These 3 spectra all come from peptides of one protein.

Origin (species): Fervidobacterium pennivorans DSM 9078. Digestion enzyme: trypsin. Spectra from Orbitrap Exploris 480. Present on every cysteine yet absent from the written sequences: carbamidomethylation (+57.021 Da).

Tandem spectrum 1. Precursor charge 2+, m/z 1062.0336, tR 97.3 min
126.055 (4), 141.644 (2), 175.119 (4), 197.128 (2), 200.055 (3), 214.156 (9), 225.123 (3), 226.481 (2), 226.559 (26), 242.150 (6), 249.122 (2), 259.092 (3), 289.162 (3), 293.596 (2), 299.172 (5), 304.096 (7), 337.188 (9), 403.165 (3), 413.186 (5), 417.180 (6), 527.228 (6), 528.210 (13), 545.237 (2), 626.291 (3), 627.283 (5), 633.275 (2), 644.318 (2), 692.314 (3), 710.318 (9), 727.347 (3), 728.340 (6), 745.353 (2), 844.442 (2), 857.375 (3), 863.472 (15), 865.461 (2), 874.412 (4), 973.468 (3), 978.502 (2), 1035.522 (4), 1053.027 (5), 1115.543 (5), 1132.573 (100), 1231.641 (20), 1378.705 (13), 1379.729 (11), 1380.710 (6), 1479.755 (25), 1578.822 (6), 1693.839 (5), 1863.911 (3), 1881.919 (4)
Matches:
- QLGMDVTFVPGDFNTLVNR	99%
Fragment ions:
126.055 4 none
141.644 2 none
175.119 4 y1+
197.128 2 int. VP
200.055 3 none
214.156 9 a2+
225.123 3 b2-NH3+
226.481 2 none
226.559 26 none
242.150 6 b2+
249.122 2 int. TF
259.092 3 none
289.162 3 y2+
293.596 2 none
299.172 5 b3+
304.096 7 int. GMD
337.188 9 none
403.165 3 int. GMDV
413.186 5 b4-NH3+
417.180 6 int. LGMD
527.228 6 b5-H2O+
528.210 13 b5-NH3+
545.237 2 b5+
626.291 3 b6-H2O+
627.283 5 b6-NH3+
633.275 2 none
644.318 2 none
692.314 3 none
710.318 9 none
727.347 3 b7-H2O+
728.340 6 none
745.353 2 b7+
844.442 2 none
857.375 3 none
863.472 15 y7+
865.461 2 none
874.412 4 b8-H2O+
973.468 3 b9-H2O+
978.502 2 y8+
1035.522 4 y9+
1053.027 5 precursor-H2O++
1115.543 5 y10-NH3+
1132.573 100 y10+
1231.641 20 y11+
1378.705 13 y12+
1379.729 11 none
1380.710 6 none
1479.755 25 y13+
1578.822 6 y14+
1693.839 5 y15+
1863.911 3 y17-H2O+
1881.919 4 y17+

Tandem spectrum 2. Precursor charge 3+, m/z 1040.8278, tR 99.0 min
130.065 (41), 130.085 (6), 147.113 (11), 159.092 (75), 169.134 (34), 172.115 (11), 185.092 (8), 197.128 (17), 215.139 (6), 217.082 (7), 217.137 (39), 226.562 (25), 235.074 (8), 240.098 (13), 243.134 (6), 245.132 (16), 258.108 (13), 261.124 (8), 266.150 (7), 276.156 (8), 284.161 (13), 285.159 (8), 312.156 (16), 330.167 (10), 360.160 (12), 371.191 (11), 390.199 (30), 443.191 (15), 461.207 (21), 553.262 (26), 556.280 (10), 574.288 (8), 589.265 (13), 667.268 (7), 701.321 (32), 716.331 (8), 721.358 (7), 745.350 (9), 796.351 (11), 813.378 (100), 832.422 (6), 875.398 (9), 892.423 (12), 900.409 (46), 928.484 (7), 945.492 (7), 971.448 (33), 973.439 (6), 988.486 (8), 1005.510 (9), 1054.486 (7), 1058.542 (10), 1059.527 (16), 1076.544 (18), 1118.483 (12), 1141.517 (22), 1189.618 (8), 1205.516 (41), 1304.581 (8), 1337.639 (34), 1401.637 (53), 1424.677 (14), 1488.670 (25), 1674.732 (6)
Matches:
- MIDTLFNGLAIEQWSPVSM(ox)ASPYYNEK	99%
Fragment ions:
130.065 41 none
130.085 6 y1-NH3+
147.113 11 y1+
159.092 75 Imm-W
169.134 34 int. PV-CO
172.115 11 none
185.092 8 int. SP
197.128 17 int. PV
215.139 6 int. TL
217.082 7 int. DT
217.137 39 a2+
226.562 25 none
235.074 8 int. SM(ox)
240.098 13 int. EQ-H2O
243.134 6 int. IE
245.132 16 b2+
258.108 13 int. EQ
261.124 8 int. PY
266.150 7 int. SPV-H2O
276.156 8 y2+
284.161 13 int. SPV
285.159 8 none
312.156 16 int. IDT-H2O
330.167 10 int. IDT
360.160 12 b3+
371.191 11 int. IEQ
390.199 30 y3+
443.191 15 none
461.207 21 b4+
553.262 26 y4+
556.280 10 b5-H2O+
574.288 8 b5+
589.265 13 int. PVSM(ox)AS
667.268 7 int. PYYNE
701.321 32 y12++
716.331 8 y5+
721.358 7 b6+
745.350 9 none
796.351 11 y6-NH3+
813.378 100 y6+
832.422 6 none
875.398 9 b8-NH3+
892.423 12 b8+
900.409 46 y7+
928.484 7 none
945.492 7 none
971.448 33 y8+
973.439 6 none
988.486 8 b9-NH3+
1005.510 9 b9+
1054.486 7 y9-CH4SO+
1058.542 10 b10-H2O+
1059.527 16 b10-NH3+
1076.544 18 b10+
1118.483 12 y9+
1141.517 22 y10-CH4SO+
1189.618 8 none
1205.516 41 y10+
1304.581 8 y11+
1337.639 34 y12-CH4SO+
1401.637 53 y12+
1424.677 14 y13-CH4SO+
1488.670 25 y13+
1674.732 6 none

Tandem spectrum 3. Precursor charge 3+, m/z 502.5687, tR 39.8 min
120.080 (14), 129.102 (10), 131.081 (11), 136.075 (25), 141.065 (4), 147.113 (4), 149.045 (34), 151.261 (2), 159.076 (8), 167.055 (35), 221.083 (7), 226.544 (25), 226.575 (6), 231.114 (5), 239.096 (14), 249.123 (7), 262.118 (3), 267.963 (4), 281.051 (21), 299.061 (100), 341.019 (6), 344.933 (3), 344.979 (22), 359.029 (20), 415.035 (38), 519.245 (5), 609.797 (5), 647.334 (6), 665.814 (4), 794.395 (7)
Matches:
- GTEFNYFKENEK	99%
Fragment ions:
120.080 14 Imm-F
129.102 10 y1-H2O+
131.081 11 a2+
136.075 25 Imm-Y
141.065 4 b2-H2O+
147.113 4 y1+
149.045 34 none
151.261 2 none
159.076 8 b2+
167.055 35 none
221.083 7 none
226.544 25 none
226.575 6 none
231.114 5 none
239.096 14 none
249.123 7 none
262.118 3 none
267.963 4 none
281.051 21 none
299.061 100 none
341.019 6 none
344.933 3 none
344.979 22 none
359.029 20 none
415.035 38 none
519.245 5 y4+
609.797 5 y9++
647.334 6 y5+
665.814 4 y10-NH3++
794.395 7 y6+

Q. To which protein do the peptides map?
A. ABC-type dipeptide transport system, periplasmic component (Ferpe_1837, H9UEE5).

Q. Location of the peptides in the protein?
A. GTEFNYFKENEK (277-288), MIDTLFNGLAIEQWSPVSMASPYYNEK (339-365), QLGMDVTFVPGDFNTLVNR (428-446).

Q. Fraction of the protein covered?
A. 58 of 577 residues (10%).